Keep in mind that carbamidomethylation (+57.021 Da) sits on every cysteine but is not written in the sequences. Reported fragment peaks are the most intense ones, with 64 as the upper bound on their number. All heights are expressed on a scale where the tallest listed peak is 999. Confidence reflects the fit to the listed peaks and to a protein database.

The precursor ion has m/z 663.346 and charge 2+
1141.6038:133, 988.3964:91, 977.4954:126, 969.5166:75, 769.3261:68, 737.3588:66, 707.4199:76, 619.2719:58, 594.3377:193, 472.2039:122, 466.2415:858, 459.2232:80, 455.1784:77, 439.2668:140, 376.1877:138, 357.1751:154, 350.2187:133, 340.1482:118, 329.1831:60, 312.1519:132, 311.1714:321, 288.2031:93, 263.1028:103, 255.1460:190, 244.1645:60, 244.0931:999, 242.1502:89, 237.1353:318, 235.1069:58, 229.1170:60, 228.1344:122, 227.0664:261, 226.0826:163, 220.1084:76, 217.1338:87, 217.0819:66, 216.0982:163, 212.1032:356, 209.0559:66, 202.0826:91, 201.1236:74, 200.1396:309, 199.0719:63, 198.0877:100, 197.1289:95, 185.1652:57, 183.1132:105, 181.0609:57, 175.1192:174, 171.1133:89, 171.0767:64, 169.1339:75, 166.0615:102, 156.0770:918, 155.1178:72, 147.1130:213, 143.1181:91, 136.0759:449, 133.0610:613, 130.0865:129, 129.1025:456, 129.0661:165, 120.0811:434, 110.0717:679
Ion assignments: y1 (156.0770); y2 (255.1460); y4 (466.2415); y5 (594.3377); y6 (707.4199); y8 (969.5166); b2 (244.0931); b3 (357.1751); b4 (472.2039); b5 (619.2719); y2-H2O (237.1353); b2-H2O (226.0826); b2-NH3 (227.0664); b3-NH3 (340.1482); b4-NH3 (455.1784); a2 (216.0982); a3 (329.1831); internal LD-CO (201.1236); internal PN (212.1032); internal LD (229.1170); internal DF-CO (235.1069); internal QL (242.1502); internal DF (263.1028); internal PNV (311.1714); internal LDF (376.1877); internal KPNV (439.2668); immonium H (110.0717); immonium F (120.0811)
Possible peptides:
* DQLDFLKPNVH (high)
Mods: none; Share of listed intensity explained: 59%; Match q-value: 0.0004; Termini: one end was not made by the enzyme

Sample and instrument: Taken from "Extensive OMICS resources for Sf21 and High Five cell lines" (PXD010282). Organisms in this study: Spodoptera frugiperda and Trichoplusia ni. Experimental condition: strain: Sf21; material: cells; extract: tryptic peptides, high pH reversed-phase prefractionated; method: MaxQuant Andromeda peak list, HCD FTMS. Peptides were produced with trypsin as the protease. Fragments with a clear isotope pattern were recalculated as singly charged ions.